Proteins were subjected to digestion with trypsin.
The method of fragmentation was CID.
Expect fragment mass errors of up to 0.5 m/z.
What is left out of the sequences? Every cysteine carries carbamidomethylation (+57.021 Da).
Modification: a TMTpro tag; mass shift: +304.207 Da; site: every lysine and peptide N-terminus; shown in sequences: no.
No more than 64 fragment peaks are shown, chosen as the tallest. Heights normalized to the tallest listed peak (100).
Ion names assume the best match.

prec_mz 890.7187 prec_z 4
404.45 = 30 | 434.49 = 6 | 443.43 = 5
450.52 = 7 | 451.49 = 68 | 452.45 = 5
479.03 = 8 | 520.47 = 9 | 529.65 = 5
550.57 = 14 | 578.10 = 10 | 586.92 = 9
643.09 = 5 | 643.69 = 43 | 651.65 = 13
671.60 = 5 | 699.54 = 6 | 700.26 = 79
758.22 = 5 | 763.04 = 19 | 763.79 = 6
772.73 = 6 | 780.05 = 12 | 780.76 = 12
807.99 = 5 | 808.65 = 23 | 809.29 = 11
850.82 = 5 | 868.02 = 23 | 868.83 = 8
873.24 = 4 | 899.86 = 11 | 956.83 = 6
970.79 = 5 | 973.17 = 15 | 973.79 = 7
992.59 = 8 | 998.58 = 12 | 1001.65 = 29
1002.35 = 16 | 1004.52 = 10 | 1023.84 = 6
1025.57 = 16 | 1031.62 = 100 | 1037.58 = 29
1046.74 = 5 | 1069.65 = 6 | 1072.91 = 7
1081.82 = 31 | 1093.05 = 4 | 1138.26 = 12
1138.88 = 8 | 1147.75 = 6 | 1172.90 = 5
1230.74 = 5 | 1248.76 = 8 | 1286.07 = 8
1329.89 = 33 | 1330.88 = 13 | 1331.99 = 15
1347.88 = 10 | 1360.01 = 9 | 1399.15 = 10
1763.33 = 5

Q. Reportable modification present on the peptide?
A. No, nothing to report.

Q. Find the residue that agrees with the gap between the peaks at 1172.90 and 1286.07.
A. Measured gap 113.17 versus residue mass 113.08: a match to leucine or isoleucine (L/I).

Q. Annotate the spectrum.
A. y1 +K = 451.49 | y2 +V = 550.57 | y3 +T = 651.65 | y4 +E = 780.76 | y10^2+ = 758.22 | y13^2+ +PGE = 899.86 | y14^2+ +F = 973.17 | y15^2+ +G = 1001.65 | y16^2+ +C = 1081.82 | y17^2+ +I = 1138.26 | b1 +V = 404.45 | b4 +PGI = 671.60 | b5 +T = 772.73 | b6^2+ +I = 443.43 | b7 +A = 956.83 | b7^2+ = 479.03 | b9 +TD = 1172.90 | b10 +I = 1286.07 | b11 +I = 1399.15 | b11^2+ = 700.26 | b12^2+ +C = 780.05 | b13^2+ +G = 808.65 | b17^2+ = 1023.84 | y1-NH3 = 434.49 | y15-H2O^2+ = 992.59 | b14-H2O^2+ = 873.24 | b10^2+ or a4 = 643.69 | y1 isotope = 452.45

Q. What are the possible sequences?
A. VPGITIATDIICGFPGETDQDFQETVK
Confidence: near certain, 99%
Also possible: none in contention

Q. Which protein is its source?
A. Threonylcarbamoyladenosine tRNA methylthiotransferase (CDKAL1, Q5VV42), residues 353 to 379.

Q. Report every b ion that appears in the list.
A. b1, b4, b5, b6, b7, b9, b10, b11, b12, b13 and b17.

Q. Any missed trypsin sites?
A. No, none.